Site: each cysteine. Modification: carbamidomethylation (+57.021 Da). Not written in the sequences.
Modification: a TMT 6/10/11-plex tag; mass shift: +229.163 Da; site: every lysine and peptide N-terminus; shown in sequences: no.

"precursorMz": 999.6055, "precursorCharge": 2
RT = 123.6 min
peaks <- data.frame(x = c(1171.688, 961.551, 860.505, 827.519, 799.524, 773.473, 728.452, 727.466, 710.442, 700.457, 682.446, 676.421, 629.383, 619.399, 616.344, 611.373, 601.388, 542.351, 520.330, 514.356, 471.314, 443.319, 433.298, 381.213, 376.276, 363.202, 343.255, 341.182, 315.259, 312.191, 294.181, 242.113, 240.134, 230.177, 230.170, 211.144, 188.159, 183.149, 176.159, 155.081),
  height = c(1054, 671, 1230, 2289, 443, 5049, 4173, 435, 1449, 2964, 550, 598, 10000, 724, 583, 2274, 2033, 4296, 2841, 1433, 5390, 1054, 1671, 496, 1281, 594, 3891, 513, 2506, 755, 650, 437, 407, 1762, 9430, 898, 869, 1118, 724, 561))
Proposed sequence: LQASVVPLTSPGVSGK
Probability: 0.99
PTMs: only the fixed ones | Molecular formula: C84[13C]8H158N20[15N]2O26 | Precursor error: +1.9 ppm | Measured neutral mass: 1997.196 Da | Order taken from the database: P7-L8
Explained peaks: 376.276 (y1) | 433.298 (y2) | 520.330 (y3) | 619.399 (y4) | 676.421 (y5) | 773.473 (y6) | 860.505 (y7) | 961.551 (y8) | 1171.688 (y10) | 343.255 (b1) | 471.314 (b2) | 542.351 (b3) | 629.383 (b4) | 728.452 (b5) | 827.519 (b6) | 601.388 (y4-H2O) | 611.373 (b4-H2O) | 710.442 (b5-H2O) | 315.259 (a1) | 443.319 (a2) | 514.356 (a3) | 700.457 (a5) | 799.524 (a6) | 155.081 (PG internal) | 183.149 (PL-CO internal) | 211.144 (PL internal) | 242.113 (SPG internal) | 294.181 (PLT-H2O internal) | 312.191 (PLT internal) | 341.182 (SPGV internal) | 230.170 (tag ion)

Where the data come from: The sample material stems from Sus scrofa domesticus. Conditions of this sample: material: lung tissue; tmt mix: control and hydrogen sulfide inhalation lung samples; fraction: fraction 4. The enzyme used for digestion was trypsin. Fragmentation: HCD; instrument: Orbitrap Fusion Lumos.